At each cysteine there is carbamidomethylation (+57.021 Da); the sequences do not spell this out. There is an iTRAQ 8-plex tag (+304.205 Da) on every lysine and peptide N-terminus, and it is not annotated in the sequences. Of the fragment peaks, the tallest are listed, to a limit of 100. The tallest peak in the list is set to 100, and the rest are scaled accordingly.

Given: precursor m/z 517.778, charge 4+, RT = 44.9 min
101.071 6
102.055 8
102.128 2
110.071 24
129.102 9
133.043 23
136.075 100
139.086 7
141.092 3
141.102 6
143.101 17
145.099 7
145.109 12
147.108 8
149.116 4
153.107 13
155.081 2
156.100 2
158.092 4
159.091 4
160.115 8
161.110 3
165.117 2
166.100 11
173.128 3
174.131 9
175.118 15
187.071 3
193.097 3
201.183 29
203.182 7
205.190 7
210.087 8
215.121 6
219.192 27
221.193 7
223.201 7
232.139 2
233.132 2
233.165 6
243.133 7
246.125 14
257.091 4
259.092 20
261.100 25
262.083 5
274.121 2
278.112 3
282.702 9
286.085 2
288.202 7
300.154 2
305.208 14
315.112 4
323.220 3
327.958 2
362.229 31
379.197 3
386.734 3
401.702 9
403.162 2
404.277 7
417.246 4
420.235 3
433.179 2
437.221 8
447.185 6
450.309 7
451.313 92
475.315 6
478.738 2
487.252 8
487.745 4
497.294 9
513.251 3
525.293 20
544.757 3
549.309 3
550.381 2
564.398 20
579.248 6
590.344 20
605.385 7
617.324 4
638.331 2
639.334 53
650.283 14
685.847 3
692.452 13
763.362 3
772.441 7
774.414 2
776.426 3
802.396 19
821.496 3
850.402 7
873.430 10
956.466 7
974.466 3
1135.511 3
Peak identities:
mz,ion
102.055,immonium E
133.043,immonium C(cam)
136.075,immonium Y
282.702,y2(2+)
300.154,int(LEG)
305.208,whole tag
362.229,b1
403.162,int(CLE)
451.313,y1
497.294,a2
525.293,b2
564.398,y2
639.334,b3
692.452,y4
802.396,b4
821.496,y5
873.430,b5
956.466,b6-H2O
Proposed peptides:
  GYNYATCLEGALK	0.99
Calculated mass: 2067.0920 Da | Cleavages seen: 9 of 12 | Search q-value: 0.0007 | Measured neutral mass: 2067.083 Da | Residues the ladder does not order: T6-L8, G10-A11

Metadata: The proteins were cleaved with trypsin. The instrument in this experiment was Q Exactive.